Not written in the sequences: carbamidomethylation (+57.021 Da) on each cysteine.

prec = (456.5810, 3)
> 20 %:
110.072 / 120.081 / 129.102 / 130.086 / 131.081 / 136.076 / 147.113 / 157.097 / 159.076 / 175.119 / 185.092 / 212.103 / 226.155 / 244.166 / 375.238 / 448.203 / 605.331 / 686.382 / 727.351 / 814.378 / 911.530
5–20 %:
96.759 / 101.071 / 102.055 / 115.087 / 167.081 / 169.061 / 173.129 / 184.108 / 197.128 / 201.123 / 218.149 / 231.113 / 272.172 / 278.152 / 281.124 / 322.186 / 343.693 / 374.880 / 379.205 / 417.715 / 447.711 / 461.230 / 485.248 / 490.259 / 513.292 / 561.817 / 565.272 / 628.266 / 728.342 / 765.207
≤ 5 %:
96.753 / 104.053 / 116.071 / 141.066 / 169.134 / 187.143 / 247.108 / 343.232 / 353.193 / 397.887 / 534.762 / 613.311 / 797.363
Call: SASPNPKPVDSLR (confidence 0.99)
Molecular formula: C58H98N18O20
Theoretical neutral mass: 1366.7205 Da
Cleavages seen: 8 of 12
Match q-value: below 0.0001
Residues the ladder does not order: S1-A2, P6-K7, P8-V9, S11-L12
Fragment ions:
131.081  a2
141.066  b2-H2O
159.076  b2
175.119  y1
343.693  y6++
374.880  y10+++
375.238  y3
490.259  y4
513.292  y9++
561.817  y10++
605.331  y11++
686.382  y6
911.530  y8

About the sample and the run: Source species: Trichoplax sp. H2. Conditions of this sample: material: whole animals. The peptides come from proteins digested with trypsin. The spectra come from Q Exactive, and fragmentation was by HCD.